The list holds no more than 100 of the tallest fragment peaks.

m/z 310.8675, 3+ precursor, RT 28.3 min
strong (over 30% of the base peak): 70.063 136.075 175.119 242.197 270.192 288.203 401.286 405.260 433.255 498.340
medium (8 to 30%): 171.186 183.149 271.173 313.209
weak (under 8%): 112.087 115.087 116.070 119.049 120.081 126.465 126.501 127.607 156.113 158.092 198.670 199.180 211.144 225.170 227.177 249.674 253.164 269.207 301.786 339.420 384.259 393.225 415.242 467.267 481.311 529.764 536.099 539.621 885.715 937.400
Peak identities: 175.119 is y1; 288.203 is y2; 401.286 is y3; 498.340 is y4; 249.674 is y4++; 270.192 is b2; 433.255 is b3; 158.092 is y1-NH3; 271.173 is y2-NH3; 384.259 is y3-NH3; 481.311 is y4-NH3; 253.164 is b2-NH3; 415.242 is b3-H2O; 242.197 is a2; 405.260 is a3; 183.149 is int(PL-CO); 199.180 is int(LL-CO); 211.144 is int(PL); 227.177 is int(LL); 112.087 is imm R-NH3; 136.075 is imm Y
Proposed peptide: RIYPLLR (firm, 99%)
PTMs: none | Elemental formula: C44H75N13O9 | Calculated mass: 929.5811 Da | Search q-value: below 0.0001 | From protein: Mannosyl-oligosaccharide glucosidase (SMACR_02532, A0A8S8ZRW4) | Location: 537-543 | Organism: Sordaria macrospora | Precursor neutral mass: 929.581 Da | Stretches of unproven order: R1-I2

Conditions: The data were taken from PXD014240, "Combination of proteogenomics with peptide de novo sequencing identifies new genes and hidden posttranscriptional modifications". Taxon: Sordaria macrospora. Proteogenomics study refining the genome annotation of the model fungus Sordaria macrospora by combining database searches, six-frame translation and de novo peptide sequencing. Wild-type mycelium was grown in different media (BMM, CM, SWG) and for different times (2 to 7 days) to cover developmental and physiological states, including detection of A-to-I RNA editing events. Experimental condition: strain: R19027 (wild type); genotype: wild type; genome: PRJNA391581; material: mycelium; time: 7 days; medium: BMM liquid medium; method: trypsin digestion, pH 8. Peptides were produced with trypsin as the protease.